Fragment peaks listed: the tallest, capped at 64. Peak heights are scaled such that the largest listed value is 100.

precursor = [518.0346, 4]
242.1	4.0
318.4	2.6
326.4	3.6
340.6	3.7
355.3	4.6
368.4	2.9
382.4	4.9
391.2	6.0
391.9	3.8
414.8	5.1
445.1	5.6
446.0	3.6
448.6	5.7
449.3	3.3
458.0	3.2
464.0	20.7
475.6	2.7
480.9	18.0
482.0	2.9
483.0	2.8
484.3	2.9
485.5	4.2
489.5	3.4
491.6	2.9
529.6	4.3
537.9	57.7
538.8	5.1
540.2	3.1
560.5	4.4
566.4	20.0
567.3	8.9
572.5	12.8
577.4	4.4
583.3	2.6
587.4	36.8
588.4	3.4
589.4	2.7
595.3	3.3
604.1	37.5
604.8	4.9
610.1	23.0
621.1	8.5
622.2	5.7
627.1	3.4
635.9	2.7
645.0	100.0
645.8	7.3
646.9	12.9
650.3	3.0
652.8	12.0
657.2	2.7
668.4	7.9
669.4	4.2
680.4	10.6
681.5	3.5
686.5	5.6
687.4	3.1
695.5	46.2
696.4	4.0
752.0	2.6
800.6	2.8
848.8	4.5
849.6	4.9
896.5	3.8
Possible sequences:
  IKIPDLTDVNAID[+57.0215]RWSR 80%
Fragment ions:
m/z 242.1: b2
m/z 355.3: b3
m/z 464.0: y11^3
m/z 480.9: y7^2
m/z 537.9: y8^2
m/z 566.4: y14-18^3
m/z 572.5: y14^3
m/z 587.4: y9^2
m/z 604.1: y4
m/z 610.1: y15^3
m/z 645.0: y10^2
m/z 652.8: y16^3
m/z 680.4: b6
m/z 681.5: b6 iso1
m/z 695.5: y11^2
m/z 896.5: b8

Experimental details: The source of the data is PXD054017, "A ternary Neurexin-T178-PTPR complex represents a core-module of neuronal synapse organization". Organisms in this study: Mus musculus and Rattus norvegicus. Recorded for this sample: material: brain membrane fraction; treatment: affinity purification with anti-GBRA1; method: Orbitrap Elite, CID top10. Peptides were produced with trypsin as the protease. Expect fragment mass errors of up to 0.5 m/z.